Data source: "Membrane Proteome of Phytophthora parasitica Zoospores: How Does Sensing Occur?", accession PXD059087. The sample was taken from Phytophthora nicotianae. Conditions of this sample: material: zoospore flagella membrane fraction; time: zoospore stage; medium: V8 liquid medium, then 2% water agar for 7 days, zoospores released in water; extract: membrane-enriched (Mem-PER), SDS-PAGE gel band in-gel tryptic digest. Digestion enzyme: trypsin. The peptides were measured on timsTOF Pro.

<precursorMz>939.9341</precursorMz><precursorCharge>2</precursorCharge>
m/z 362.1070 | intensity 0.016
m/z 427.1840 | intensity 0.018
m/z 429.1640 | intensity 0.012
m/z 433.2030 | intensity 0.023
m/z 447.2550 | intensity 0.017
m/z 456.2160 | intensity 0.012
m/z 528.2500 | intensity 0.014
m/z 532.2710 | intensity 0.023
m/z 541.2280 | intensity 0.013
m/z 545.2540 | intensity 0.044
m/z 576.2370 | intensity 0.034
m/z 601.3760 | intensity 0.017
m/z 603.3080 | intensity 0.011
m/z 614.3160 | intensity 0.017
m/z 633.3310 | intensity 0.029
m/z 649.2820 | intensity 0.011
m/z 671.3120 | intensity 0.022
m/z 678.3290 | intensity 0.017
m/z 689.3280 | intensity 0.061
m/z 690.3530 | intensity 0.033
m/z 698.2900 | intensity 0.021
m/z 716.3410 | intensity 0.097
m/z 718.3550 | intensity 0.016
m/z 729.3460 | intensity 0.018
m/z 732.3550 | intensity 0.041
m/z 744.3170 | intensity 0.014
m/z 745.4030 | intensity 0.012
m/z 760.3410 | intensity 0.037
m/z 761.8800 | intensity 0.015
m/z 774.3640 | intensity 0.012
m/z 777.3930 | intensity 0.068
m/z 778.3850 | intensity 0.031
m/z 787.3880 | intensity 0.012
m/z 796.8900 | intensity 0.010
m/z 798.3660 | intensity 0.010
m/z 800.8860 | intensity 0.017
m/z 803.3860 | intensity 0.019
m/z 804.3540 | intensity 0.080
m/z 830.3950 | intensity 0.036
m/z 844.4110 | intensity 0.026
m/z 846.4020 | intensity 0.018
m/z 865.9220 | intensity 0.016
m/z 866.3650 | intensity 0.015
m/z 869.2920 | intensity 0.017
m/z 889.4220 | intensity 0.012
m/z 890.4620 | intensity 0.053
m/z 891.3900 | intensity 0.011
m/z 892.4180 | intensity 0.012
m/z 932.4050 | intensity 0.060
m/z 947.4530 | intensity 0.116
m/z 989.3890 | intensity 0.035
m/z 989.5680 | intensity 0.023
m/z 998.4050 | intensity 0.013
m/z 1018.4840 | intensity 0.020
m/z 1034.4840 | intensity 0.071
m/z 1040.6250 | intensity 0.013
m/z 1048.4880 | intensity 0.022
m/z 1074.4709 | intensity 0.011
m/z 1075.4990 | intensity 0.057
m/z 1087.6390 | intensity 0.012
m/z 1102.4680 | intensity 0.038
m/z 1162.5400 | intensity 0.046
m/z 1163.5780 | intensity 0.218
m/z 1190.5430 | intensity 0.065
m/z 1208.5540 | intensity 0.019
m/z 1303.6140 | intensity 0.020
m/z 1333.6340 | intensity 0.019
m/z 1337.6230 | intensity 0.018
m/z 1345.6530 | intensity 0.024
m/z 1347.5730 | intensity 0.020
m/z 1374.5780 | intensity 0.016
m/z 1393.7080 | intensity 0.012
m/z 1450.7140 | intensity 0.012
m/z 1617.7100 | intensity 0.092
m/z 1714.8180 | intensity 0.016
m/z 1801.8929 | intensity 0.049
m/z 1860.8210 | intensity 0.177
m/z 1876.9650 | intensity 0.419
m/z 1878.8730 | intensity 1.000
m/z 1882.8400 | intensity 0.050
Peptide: DDTLMLDGAGSAEAVEER, 99%
PTMs: none
Error: +11.9 ppm
Intensity explained: 18%
Bond coverage: 11 of 17
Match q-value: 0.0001
Precursor neutral mass: 1877.854 Da
Order not fixed by the main ion series: D1-T3, L4-M5, G10-S11, E16-R18
Assigned peaks: b4-H2O = 427.1840; y3 = 433.2030; y4 = 532.2710; b5 = 576.2370; y5 = 603.3080; b6-H2O = 671.3120; b6 = 689.3280; y6 = 732.3550; y15++ = 774.3640; y7 = 803.3860; b7 = 804.3540; b9 = 932.4050; y9 = 947.4530; y10 = 1018.4840; y11 = 1075.4990; y12 = 1190.5430; y13 = 1303.6140; b14 = 1347.5730